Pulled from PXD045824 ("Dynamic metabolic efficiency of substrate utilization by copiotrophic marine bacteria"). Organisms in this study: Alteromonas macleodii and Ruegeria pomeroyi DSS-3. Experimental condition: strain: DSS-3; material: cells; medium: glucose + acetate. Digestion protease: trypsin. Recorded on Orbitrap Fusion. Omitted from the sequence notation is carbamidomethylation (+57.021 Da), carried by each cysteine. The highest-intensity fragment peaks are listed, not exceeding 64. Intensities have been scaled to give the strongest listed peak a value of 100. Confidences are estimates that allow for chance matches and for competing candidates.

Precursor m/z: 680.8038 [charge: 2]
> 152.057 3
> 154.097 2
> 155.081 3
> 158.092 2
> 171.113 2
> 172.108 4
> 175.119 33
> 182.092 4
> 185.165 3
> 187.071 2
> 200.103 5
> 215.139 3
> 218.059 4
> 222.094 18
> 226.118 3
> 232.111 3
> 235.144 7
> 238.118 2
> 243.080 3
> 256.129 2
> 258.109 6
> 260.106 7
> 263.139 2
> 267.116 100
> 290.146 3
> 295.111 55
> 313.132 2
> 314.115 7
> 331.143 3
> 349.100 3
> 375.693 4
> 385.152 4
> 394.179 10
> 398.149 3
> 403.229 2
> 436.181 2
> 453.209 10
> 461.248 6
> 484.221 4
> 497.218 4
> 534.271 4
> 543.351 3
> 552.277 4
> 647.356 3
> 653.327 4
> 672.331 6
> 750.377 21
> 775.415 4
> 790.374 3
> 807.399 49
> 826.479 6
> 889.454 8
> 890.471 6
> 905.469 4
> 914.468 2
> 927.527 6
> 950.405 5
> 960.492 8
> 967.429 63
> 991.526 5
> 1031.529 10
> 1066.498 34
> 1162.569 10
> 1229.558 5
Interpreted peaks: 175.119 (y1 +R); 290.146 (y2 +D); 453.209 (y3 +Y); 552.277 (y4 +V); 653.327 (y5 +T); 750.377 (y6 +P); 375.693 (y6 2+); 807.399 (y7 +G); 967.429 (y8 +C); 484.221 (y8 2+); 1066.498 (y9 +V); 1229.558 (y10 +Y); 295.111 (b2 +MY); 394.179 (b3 +V); 158.092 (y1-NH3); 436.181 (y3-NH3); 534.271 (y4-H2O); 790.374 (y7-NH3); 950.405 (y8-NH3); 267.116 (a2); 155.081 (int. GP); 218.059 (int. CG); 232.111 (int. VC-CO); 235.144 (int. YV-CO); 238.118 (int. GPT-H2O); 256.129 (int. GPT); 260.106 (int. VC); 263.139 (int. YV)
Interpretation: MYVCGPTVYDR (confidence 99%)
Molecular formula: C59H89N15O18S2
Calculated mass: 1359.5951 Da
Error: -1.5 ppm
Explained intensity: 72%
Cleavages seen: 10 of 10
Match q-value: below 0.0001
Species: Ruegeria pomeroyi
Observed mass: 1359.593 Da
Likely interfering peptide: QAMAANQLMVER (2+, m/z 681.34): 200.103 (b2); 331.143 (b3); 403.229 (y3); 647.356 (y5); 775.415 (y6); 889.454 (y7); 960.492 (y8); 1031.529 (y9); 1162.569 (y10)